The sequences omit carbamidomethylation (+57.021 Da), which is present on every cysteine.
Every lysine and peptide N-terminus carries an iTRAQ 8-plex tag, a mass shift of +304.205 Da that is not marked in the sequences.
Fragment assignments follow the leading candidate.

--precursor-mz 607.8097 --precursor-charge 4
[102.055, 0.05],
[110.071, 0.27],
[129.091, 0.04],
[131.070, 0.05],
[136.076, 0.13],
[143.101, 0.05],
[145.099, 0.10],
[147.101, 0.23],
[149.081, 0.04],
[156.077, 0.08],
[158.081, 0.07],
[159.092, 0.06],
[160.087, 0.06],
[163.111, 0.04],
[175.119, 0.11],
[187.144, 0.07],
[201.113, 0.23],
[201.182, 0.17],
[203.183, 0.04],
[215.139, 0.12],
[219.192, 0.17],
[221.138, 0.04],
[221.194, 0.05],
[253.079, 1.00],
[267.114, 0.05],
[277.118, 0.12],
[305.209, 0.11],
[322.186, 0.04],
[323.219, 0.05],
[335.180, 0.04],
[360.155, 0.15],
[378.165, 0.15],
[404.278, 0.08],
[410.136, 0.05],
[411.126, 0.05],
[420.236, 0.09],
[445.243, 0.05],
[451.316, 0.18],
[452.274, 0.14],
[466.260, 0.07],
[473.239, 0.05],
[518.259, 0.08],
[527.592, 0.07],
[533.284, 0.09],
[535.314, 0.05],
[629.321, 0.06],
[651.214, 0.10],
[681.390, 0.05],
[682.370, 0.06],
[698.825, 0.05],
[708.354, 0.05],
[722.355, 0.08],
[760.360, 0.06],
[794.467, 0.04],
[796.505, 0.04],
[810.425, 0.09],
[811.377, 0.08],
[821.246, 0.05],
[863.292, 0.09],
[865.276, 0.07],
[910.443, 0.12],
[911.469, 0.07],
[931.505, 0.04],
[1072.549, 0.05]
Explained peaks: y1 +K = 451.316, y4 +EDV = 794.467, y5 +H = 931.505, y5 2+ = 466.260, y10 2+ = 760.360, b1 +F = 452.274, b3 +TQ = 681.390, b4 +E = 810.425, b2-H2O = 535.314, E immonium = 102.055, H immonium = 110.071, W immonium = 159.092, tag ion = 305.209
Rank 1: FTQEVDADTWHEDVK, probability 99%
Error: -2.9 ppm | Share of listed intensity explained: 19% | Bonds covered: 7 of 14 | From protein: Peptidase M3A/M3B catalytic domain-containing protein (C7M84_019277, A0A3R7PE80) | Residues: 369-383 | Neutral mass: 2427.210 Da

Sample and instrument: Species sampled: Penaeus vannamei. Experimental condition: material: hepatopancreas; treatment: white spot syndrome virus infection; time: 12 h post infection. Enzymatic digestion was performed using trypsin. Mass spectrometer: Q Exactive HF.